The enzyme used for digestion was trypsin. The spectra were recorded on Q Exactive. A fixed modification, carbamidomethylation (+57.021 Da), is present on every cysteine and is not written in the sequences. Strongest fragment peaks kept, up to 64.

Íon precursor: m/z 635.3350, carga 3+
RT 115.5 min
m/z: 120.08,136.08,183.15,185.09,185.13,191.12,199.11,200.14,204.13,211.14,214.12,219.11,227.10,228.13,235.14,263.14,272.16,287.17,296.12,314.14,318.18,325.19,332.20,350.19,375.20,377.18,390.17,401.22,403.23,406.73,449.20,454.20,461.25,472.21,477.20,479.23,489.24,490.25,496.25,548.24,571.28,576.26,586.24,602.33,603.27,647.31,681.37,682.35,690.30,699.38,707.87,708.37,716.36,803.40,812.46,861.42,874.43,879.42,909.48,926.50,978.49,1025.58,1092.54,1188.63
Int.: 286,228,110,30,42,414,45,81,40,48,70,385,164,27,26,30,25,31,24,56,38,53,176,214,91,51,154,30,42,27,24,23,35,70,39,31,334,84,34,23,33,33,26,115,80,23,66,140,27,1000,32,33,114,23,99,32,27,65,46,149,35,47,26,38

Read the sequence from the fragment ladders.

The precursor, m/z 635.3350 with charge state 3+, has neutral mass 1902.983 Da.

The y ladder begins at 19.018 (water plus a proton) and is read from the C-terminus:
y2 204.13: +185.11 = a gap, perhaps G + K
y3 318.18: +114.05 = N
y4 375.20: +57.02 = G
y5 489.24: +114.04 = N
y6 602.33: +113.09 = L/I
y7 699.38: +97.05 = P
y8 812.46: +113.08 = L/I
y9 926.50: +114.04 = N
y10 1025.58: +99.08 = V
y11 1188.63: +163.05 = Y
Remaining mass between the last y ion and MH+: 715.36 = a stretch that the mass alone does not identify

b series from the N-terminal end, starting value H+ (1.007):
b2 219.11: +218.10 = a gap, perhaps A + F
b3 332.20: +113.09 = L/I
b4 403.23: +71.03 = A
b? 716.36: +313.13 = a stretch that the mass alone does not identify
b? 879.42: +163.06 = Y
b? 978.49: +99.07 = V
b? 1092.54: +114.05 = N

Reading, N- to C-terminus: {218.10}LA{313.13}YVNLPLNGN{185.11} (unresolved stretches are given as masses). L = Leu or Ile.

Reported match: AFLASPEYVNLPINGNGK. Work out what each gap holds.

218.10 = AF (calculated 218.106)
313.13 = SPE (calculated 313.127)
185.11 = GK (calculated 185.116)
Total: 1902.984 Da calculated, 1902.983 Da from the precursor.

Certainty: 0.99
Fragment annotation: immonium F (120.08), immonium Y (136.08), internal LP-CO (183.15), internal SP (185.09), internal LA (185.13), a2 (191.12), internal PE-CO (199.11), internal NL-CO (200.14), y2 (204.13), internal LP (211.14), internal VN (214.12), b2 (219.11), internal PE (227.10), internal NL (228.13), internal YV-CO (235.14), internal YV (263.14), internal LAS (272.16), internal SPE-H2O (296.12), internal SPE (314.14), y3 (318.18), internal NLP (325.19), b3 (332.20), y7 2+ (350.19), y4 (375.20), internal YVN (377.18), internal PEY (390.17), b4 (403.23), y8 2+ (406.73), internal SPEY (477.20), y5 (489.24), internal PINGN (496.25), y6 (602.33), y7-NH3 (682.35), y7 (699.38), y13 2+ (707.87), y13 2+ isotope (708.37), b7 (716.36), y8 (812.46), b8-H2O (861.42), b8 (879.42), y9-NH3 (909.48), y9 (926.50), b9 (978.49), y10 (1025.58), b10 (1092.54), y11 (1188.63)